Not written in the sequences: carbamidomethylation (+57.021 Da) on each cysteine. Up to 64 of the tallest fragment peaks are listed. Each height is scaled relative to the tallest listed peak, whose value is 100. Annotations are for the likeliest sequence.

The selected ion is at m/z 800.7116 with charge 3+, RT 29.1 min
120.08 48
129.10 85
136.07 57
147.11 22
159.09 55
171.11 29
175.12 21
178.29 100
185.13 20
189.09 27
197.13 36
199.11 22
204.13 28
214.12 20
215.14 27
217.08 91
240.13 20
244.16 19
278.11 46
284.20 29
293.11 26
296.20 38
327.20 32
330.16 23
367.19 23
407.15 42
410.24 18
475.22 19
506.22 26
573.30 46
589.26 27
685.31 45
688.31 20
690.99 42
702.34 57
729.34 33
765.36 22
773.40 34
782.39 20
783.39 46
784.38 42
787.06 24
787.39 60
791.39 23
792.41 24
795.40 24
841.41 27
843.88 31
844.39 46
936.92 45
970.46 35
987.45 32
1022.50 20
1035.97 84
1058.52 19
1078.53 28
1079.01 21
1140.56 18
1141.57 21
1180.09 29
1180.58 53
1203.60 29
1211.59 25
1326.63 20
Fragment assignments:
- y1 +K, 147.11
- y2 +G, 204.13
- y3 +Y, 367.19
- y7, 841.41
- y8 +E, 970.46
- y10 +GL, 1140.56
- y11 +A, 1211.59
- y12 +D, 1326.63
- y13(2+) +M, 729.34
- y16(2+) +SAA, 843.88
- y17(2+) +W, 936.92
- y18(2+) +T, 987.45
- y19(2+) +P, 1035.97
- y19(3+), 690.99
- b2 +TD, 217.08
- b3 +L, 330.16
- y1-18, 129.10
- a2, 189.09
- immonium Y, 136.07
- immonium W, 159.09
- y16(2+) iso1, 844.39
- y10 iso1, 1141.57
Best hit: TDLPTWSAAMDAGLESMQKYGK
ID confidence: 0.99
Other possibilities: n/a
Modified residues: none
Formula: C104H162N26O35S2
Monoisotopic mass: 2399.1137 Da
Mass error: -0.3 ppm
Explained intensity: 39%
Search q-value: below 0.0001
Residues whose order the peaks leave open: T1-D2, S7-A9, G13-L14, S16-K19

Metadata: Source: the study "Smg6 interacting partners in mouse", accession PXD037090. The analysed material came from Mus musculus. Sample details: material: chromatoid body from testis; genotype: control (Smg6 floxed, Ngn3-Cre negative); extract: DDX4 immunoprecipitation (chromatoid body isolation). The enzyme used for digestion was trypsin. The fragmentation method was HCD, and the measurements were made on LTQ Orbitrap Elite.